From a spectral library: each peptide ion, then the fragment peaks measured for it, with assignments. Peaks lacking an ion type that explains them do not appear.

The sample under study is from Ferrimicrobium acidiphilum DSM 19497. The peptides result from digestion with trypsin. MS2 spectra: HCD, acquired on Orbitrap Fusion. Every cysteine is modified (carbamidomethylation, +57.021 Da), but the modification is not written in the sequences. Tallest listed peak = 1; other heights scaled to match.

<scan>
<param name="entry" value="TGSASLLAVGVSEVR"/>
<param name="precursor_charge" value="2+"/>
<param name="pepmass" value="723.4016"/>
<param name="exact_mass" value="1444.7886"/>
<Mz>816.459 929.543 646.353 745.421 1129.657 1042.628 490.263 630.349 499.252 683.372 612.337 800.457 701.383 299.134 517.262 714.899 246.108 589.332 386.167 228.098 404.175 403.229 714.396 159.076 317.145 175.119 857.471 274.185</Mz>
<I>1.000 0.830 0.684 0.632 0.312 0.250 0.138 0.133 0.130 0.130 0.128 0.114 0.099 0.088 0.076 0.075 0.065 0.058 0.056 0.055 0.054 0.052 0.052 0.050 0.044 0.044 0.041 0.038</I>
<label>"y8" "y9" "y6" "y7" "y11" "y10" "y4" "b7" "b6-H2O" "b8-H2O" "b7-H2O" "b9" "b8" "b4-H2O" "b6" "prec-H2O 2+ isotope" "b3" "y5" "b5-H2O" "b3-H2O" "b5" "y3" "prec-H2O 2+" "b2" "b4" "y1" "b10" "y2"</label>
</scan>
Confidence in the match: firm

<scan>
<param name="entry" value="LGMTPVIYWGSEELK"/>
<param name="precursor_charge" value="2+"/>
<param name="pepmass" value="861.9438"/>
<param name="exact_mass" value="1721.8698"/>
<Mz>1320.683 1011.479 1124.564 660.846 848.417 403.201 662.338 852.940 1421.734 711.369 385.192 302.154 375.207 599.320 197.128 290.116 233.095 712.408 767.879 310.213 694.405 272.107 581.309 605.319 205.101 260.196 147.113 171.113</Mz>
<I>1.000 0.360 0.240 0.227 0.194 0.135 0.134 0.095 0.086 0.084 0.078 0.070 0.051 0.049 0.048 0.043 0.040 0.038 0.035 0.034 0.026 0.025 0.025 0.024 0.022 0.021 0.021 0.021</I>
<label>"y11" "y8" "y9" "y11 2+" "y7" "b4" "y6" "prec-H2O 2+" "y12" "y12 2+" "b4-H2O" "b3" "a4" "b6" "internal PV" "internal GMT" "internal MT" "b7" "y13-H2O 2+" "internal PVI" "b7-H2O" "internal GMT-H2O" "b6-H2O" "y5" "internal MT-CO" "y2" "y1" "b2"</label>
</scan>
Confidence in the match: firm